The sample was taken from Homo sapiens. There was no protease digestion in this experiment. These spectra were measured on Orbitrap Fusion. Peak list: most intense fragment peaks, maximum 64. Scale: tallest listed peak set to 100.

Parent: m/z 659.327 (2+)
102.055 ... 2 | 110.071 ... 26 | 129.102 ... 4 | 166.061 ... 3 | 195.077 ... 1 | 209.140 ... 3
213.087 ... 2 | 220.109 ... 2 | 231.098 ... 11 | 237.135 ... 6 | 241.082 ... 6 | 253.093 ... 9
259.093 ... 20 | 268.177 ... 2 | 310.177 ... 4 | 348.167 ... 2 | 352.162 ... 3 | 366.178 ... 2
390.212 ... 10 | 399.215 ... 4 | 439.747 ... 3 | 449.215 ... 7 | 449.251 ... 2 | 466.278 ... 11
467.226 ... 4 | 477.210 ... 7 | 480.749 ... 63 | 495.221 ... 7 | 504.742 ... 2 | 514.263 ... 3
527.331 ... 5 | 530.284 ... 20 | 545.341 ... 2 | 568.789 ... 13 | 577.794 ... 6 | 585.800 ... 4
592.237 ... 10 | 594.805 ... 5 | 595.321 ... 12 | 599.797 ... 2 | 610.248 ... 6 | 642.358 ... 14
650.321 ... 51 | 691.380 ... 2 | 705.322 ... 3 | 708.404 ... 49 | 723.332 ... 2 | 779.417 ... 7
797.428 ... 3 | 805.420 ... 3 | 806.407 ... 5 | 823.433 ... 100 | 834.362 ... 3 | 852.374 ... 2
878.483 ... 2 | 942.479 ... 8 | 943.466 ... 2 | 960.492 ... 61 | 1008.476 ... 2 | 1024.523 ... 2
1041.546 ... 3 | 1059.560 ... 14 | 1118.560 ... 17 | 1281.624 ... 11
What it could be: {"EEVHDLERKY": "99%"}
Modifications: none; Formula: C57H88N16O20; Calculated monoisotopic mass: 1316.6361 Da; Observed mass: 1316.639 Da; Order not fixed by the main ion series: none
Identified fragments:
823.433 → y6
480.749 → y7(2+)
960.492 → y7
650.321 → prec-18(2+)
708.404 → y5
110.071 → imm H
530.284 → y8(2+)
259.093 → b2
1118.560 → b9-18
1059.560 → y8
568.789 → b9(2+)
595.321 → y4
466.278 → y3
231.098 → a2
592.237 → b5-18
253.093 → internal HD
942.479 → y7-18
477.210 → b4-18
495.221 → b4
610.248 → b5
241.082 → b2-18
237.135 → internal VH
806.407 → y6-17
527.331 → internal LERK
594.805 → y9(2+)
585.800 → y9-18(2+)
310.177 → y2
467.226 → a4
352.162 → internal VHD
805.420 → y6-18
514.263 → internal DLER
209.140 → internal VH-28
705.322 → b6-18
834.362 → b7-18
1041.546 → y8-18
504.742 → b8(2+)
723.332 → b6
943.466 → y7-17
852.374 → b7
449.251 → y3-17
366.178 → internal EVH
691.380 → y5-17
348.167 → internal EVH-18
1008.476 → b8
102.055 → a1